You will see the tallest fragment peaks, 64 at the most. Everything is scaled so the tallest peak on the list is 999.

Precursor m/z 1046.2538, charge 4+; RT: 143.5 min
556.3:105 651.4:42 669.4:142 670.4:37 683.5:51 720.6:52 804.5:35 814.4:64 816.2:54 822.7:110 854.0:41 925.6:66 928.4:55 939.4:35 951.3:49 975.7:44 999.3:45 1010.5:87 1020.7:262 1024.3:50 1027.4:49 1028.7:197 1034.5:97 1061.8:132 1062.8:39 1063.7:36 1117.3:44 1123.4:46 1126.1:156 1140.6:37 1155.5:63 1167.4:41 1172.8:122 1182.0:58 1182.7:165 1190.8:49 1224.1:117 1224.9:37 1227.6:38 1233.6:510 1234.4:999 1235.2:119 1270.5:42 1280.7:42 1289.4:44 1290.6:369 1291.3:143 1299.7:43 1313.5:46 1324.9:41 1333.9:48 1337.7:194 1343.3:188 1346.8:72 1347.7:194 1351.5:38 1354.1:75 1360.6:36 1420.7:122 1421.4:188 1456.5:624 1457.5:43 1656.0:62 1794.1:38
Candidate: R(+10.01)TAAEQVDYLEQLVDK(+8.01)YPIITIEDGMDENDWDGWK(+8.01) (90%)
Modifications: a heavy SILAC label on R1, a heavy SILAC label on K16 and a heavy SILAC label on K35; Molecular formula: C166[13C]18H275N37[15N]8O63S; Theoretical neutral mass: 4180.9786 Da; Mass error: +1.8 ppm; Intensity explained: 24%; Bond coverage: 7 of 34; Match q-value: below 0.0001; Protein: Enolase (eno, A6QF85); Location: 269-303; Residues the ladder does not order: R1-I19, I22-E23, G25-E28, D30-K35
Explained peaks:
556.3 105 n/a
651.4 42 n/a
669.4 142 n/a
670.4 37 n/a
683.5 51 n/a
720.6 52 n/a
804.5 35 n/a
814.4 64 y6
816.2 54 n/a
822.7 110 b21+++
854.0 41 n/a
925.6 66 n/a
928.4 55 y7
939.4 35 n/a
951.3 49 n/a
975.7 44 n/a
999.3 45 n/a
1010.5 87 n/a
1020.7 262 n/a
1024.3 50 n/a
1027.4 49 b9-NH3
1028.7 197 n/a
1034.5 97 n/a
1061.8 132 n/a
1062.8 39 n/a
1063.7 36 n/a
1117.3 44 n/a
1123.4 46 n/a
1126.1 156 b19++
1140.6 37 b10-NH3
1155.5 63 y9-NH3
1167.4 41 n/a
1172.8 122 y29+++ or y9
1182.0 58 n/a
1182.7 165 b20++
1190.8 49 n/a
1224.1 117 b31+++ or b21-H2O++
1224.9 37 n/a
1227.6 38 n/a
1233.6 510 b21++
1234.4 999 n/a
1235.2 119 n/a
1270.5 42 n/a
1280.7 42 n/a
1289.4 44 n/a
1290.6 369 n/a
1291.3 143 n/a
1299.7 43 n/a
1313.5 46 n/a
1324.9 41 n/a
1333.9 48 n/a
1337.7 194 n/a
1343.3 188 b34+++ or y11-NH3
1346.8 72 n/a
1347.7 194 n/a
1351.5 38 n/a
1354.1 75 b23++
1360.6 36 y11
1420.7 122 n/a
1421.4 188 n/a
1456.5 624 n/a
1457.5 43 n/a
1656.0 62 n/a
1794.1 38 n/a

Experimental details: The sample was prepared from Staphylococcus aureus subsp. aureus str. Newman. Enzymatic digestion was performed using trypsin. Acquired with CID fragmentation. The fragment scans are low resolution (about ±0.5 m/z).